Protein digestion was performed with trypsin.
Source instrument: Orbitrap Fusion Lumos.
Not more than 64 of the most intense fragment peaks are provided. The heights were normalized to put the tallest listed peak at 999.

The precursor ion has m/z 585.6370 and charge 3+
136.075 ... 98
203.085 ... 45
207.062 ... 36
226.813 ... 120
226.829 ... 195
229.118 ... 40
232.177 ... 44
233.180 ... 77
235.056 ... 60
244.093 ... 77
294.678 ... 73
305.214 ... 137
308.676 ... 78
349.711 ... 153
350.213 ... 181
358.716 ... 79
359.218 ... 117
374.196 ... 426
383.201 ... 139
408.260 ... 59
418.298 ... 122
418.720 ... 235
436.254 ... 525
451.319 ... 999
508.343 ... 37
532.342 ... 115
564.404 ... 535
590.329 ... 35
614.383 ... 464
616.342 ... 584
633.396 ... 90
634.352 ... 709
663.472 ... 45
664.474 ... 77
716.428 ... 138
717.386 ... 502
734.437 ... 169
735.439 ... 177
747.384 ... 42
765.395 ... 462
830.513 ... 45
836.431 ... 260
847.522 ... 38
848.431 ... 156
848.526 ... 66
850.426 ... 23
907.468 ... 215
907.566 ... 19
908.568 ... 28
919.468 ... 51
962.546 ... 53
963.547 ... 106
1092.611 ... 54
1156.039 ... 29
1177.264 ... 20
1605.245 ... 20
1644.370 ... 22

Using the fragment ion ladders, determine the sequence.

The precursor m/z of 585.6370 at charge 3+ translates to a neutral mass of 1753.889 Da.

y ladder from the C-terminus, baseline water + proton = 19.018:
y1 451.319: +432.301 = K(+304.21)
y2 614.383: +163.064 = Y
y3 717.386: +103.003 = C
y4 848.431: +131.045 = M
y5 919.468: +71.037 = A
Difference between MH+ and the last y ion: 835.43 = a gap, left open

b series, read from the N-terminus, beginning at a proton (1.007):
b1 436.254: +435.247 = M with the terminal +304.21
b3 634.352: +198.098 = a gap consistent with P + T
b4 765.395: +131.043 = M
b5 836.431: +71.036 = A
b6 907.468: +71.037 = A

The steps fix [TMTpro]-M{198.098}MAAMCYK[TMTpro], where a mass stands for residues that they leave open.

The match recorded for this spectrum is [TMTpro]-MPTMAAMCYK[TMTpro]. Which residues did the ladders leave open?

198.098 = PT (calculated 198.100)
Calculated mass 1753.888 Da; observed 1753.889 Da.

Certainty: firm, 99%
Peaks accounted for:
mz,ion
451.319,y1
614.383,y2
717.386,y3
848.431,y4
919.468,y5
436.254,b1
634.352,b3
765.395,b4
836.431,b5
907.468,b6
616.342,b3-H2O
747.384,b4-H2O
408.260,a1
203.085,internal-MA
207.062,internal-MC-CO
235.056,internal-MC
136.075,immonium Y
305.214,whole tag